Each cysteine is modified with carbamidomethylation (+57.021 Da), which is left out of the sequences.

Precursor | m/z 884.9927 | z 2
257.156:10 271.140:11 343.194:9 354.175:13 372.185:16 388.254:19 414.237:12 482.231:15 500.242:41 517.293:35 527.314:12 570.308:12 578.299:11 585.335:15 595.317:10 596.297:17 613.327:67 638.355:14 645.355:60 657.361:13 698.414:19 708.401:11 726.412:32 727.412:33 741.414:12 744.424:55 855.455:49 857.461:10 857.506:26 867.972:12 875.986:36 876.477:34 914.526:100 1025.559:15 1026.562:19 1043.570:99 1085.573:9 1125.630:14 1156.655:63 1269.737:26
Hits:
1. AQATQLLEGLVQELQK (99%)
Mods: none; Chemical formula: C77H133N21O26; Theoretical neutral mass: 1767.9731 Da; Explained intensity: 86%; Backbone bonds with an ion: 11 of 15; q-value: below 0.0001; Source protein: Signal transducer and activator of transcription 5A (STAT5A, P42229); Position in protein: 55-70; Species: Homo sapiens; Neutral mass: 1767.971 Da; Residues the ladder does not order: A1-A3, L14-K16
Peak identities: b3 271.14, internal-TQL 343.19, b4-H2O 354.18, b4 372.19, y3 388.25, internal-ATQL 414.24, b5-H2O 482.23, b5 500.24, y4 517.29, a6 585.34, b6-H2O 595.32, b6-NH3 596.30, b6 613.33, y5 645.36, a7 698.41, b7-H2O 708.40, b7 726.41, y13-NH3++ 741.41, y6 744.42, b8 855.46, y7 857.51, p-H2O++ 875.99, p-NH3++ 876.48, y8 914.53, b10 1025.56, b10 M+1 1026.56, y9 1043.57, y10 1156.66, y11 1269.74

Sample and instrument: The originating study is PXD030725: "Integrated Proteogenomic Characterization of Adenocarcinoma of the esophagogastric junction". Taxon: Homo sapiens. Cleavage enzyme: trypsin. Mass spectrometer: autoflex.